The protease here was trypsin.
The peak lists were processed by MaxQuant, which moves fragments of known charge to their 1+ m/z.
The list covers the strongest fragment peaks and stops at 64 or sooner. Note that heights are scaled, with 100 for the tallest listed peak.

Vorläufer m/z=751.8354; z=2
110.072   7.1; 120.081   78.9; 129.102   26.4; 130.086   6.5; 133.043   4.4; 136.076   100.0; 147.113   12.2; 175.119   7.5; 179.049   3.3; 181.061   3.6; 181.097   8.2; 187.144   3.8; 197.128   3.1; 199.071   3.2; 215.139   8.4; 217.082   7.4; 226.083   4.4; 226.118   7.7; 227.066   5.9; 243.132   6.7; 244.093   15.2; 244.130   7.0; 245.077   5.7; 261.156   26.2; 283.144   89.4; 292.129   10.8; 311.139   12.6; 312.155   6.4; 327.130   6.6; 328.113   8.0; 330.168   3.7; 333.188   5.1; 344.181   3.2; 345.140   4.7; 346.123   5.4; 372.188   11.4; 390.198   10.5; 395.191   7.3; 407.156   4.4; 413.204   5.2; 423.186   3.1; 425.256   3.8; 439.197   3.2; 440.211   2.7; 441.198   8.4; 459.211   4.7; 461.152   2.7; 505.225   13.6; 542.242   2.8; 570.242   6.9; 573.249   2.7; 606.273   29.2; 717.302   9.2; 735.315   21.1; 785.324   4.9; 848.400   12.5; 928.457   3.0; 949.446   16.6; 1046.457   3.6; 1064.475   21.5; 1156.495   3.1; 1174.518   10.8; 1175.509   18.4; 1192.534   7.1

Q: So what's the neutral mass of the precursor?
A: Evaluating 2 × (m/z − 1.00728) gives 1501.656 Da.

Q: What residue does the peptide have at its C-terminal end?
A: Lysine [K].

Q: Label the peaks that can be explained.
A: 147.11: y1 | 261.16: y2 | 390.20: y3 | 505.23: y4 | 606.27: y5 | 735.32: y6 | 848.40: y7 | 949.45: y8 | 1064.48: y9 | 1192.53: y10 | 311.14: b2 | 439.20: b3 | 129.10: y1-18 | 130.09: y1-17 | 244.13: y2-17 | 372.19: y3-18 | 717.30: y6-18 | 1046.46: y9-18 | 1174.52: y10-18 | 1175.51: y10-17 | 283.14: a2 | 187.14: internal TL-28 | 197.13: internal TL-18 | 199.07: internal DT-18 | 215.14: internal TL | 217.08: internal DT | 227.07: internal DE-18 | 243.13: internal LE | 244.09: internal QD | 245.08: internal DE | 292.13: internal YQ | 312.16: internal DTL-18 | 327.13: internal QDT-18 | 328.11: internal ETD-18 | 330.17: internal DTL | 344.18: internal TLE | 345.14: internal QDT | 346.12: internal ETD | 407.16: internal YQD | 459.21: internal DTLE | 120.08: immonium F | 136.08: immonium Y

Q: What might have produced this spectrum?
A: FYQDTLETDENK
Confidence: 0.99

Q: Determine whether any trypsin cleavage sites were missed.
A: No missed cleavages.